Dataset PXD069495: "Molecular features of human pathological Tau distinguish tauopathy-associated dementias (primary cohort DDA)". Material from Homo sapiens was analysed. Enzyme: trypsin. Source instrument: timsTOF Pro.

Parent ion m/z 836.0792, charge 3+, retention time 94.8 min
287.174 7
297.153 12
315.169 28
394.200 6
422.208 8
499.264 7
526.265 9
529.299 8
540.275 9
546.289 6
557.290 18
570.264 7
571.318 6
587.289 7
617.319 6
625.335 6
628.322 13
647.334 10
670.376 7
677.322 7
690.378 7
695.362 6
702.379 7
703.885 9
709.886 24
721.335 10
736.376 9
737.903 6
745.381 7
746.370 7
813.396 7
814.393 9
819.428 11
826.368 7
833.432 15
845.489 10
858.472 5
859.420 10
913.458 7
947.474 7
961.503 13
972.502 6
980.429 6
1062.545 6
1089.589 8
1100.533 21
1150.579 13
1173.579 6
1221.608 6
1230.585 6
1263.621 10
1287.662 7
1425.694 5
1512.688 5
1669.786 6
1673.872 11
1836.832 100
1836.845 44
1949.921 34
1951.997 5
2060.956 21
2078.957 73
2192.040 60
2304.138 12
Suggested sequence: NSLIELPDDYSC(pam)LLNQASHFR
Certainty: fairly high, 90%
PTMs: propionamide on C12; Elemental formula: C109H168N30O36S; Error: +8.0 ppm; Matched intensity: 49%; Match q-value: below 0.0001; Source protein: E3 ubiquitin-protein ligase UBR1 (UBR1, Q8IWV7); Protein positions: 1592-1612; Species: Homo sapiens; Observed mass: 2505.216 Da
Fragment annotation:
287.174 7 a3
297.153 12 b3-H2O
315.169 28 b3
394.200 6 ?
422.208 8 ?
499.264 7 ?
526.265 9 ?
529.299 8 a5
540.275 9 b5-NH3
546.289 6 y4
557.290 18 b5
570.264 7 ?
571.318 6 ?
587.289 7 ?
617.319 6 y5
625.335 6 ?
628.322 13 ?
647.334 10 ?
670.376 7 b6
677.322 7 ?
690.378 7 ?
695.362 6 ?
702.379 7 ?
703.885 9 ?
709.886 24 ?
721.335 10 ?
736.376 9 ?
737.903 6 ?
745.381 7 y6
746.370 7 y12-H2O^2
813.396 7 ?
814.393 9 ?
819.428 11 ?
826.368 7 ?
833.432 15 ?
845.489 10 ?
858.472 5 ?
859.420 10 y7
913.458 7 ?
947.474 7 ?
961.503 13 ?
972.502 6 y8
980.429 6 ?
1062.545 6 ?
1089.589 8 ?
1100.533 21 ?
1150.579 13 ?
1173.579 6 ?
1221.608 6 ?
1230.585 6 ?
1263.621 10 ?
1287.662 7 ?
1425.694 5 ?
1512.688 5 ?
1669.786 6 ?
1673.872 11 ?
1836.832 100 y15
1836.845 44 ?
1949.921 34 y16
1951.997 5 ?
2060.956 21 y17-H2O
2078.957 73 y17
2192.040 60 y18
2304.138 12 ?